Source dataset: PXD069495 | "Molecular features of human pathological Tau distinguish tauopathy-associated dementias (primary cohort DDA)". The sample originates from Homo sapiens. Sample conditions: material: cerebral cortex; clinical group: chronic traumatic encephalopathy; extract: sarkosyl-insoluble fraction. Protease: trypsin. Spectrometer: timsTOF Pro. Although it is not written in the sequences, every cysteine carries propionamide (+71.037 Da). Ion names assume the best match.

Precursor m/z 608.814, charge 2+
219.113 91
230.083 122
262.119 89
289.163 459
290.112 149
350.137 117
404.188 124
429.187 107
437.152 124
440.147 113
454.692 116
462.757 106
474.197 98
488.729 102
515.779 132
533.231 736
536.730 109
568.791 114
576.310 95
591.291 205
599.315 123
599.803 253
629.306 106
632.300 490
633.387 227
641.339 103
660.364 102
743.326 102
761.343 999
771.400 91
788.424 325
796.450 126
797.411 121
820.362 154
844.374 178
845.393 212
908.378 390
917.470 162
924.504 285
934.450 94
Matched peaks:
* 633.387 = y5
* 796.450 = y6
* 924.504 = y8
* 462.757 = y8^2
* 350.137 = b3
* 820.362 = b7
* 599.803 = precursor-H2O^2
Possible identities:
1) YEGAYHVLHK, fairly confident, 90%
2) GEIEQERIDK, doubtful, 5%
Modifications: none
Matched intensity: 16%
Taxon: Homo sapiens
Residues whose order the peaks leave open: Y1-E2, H6-V7, L8-K10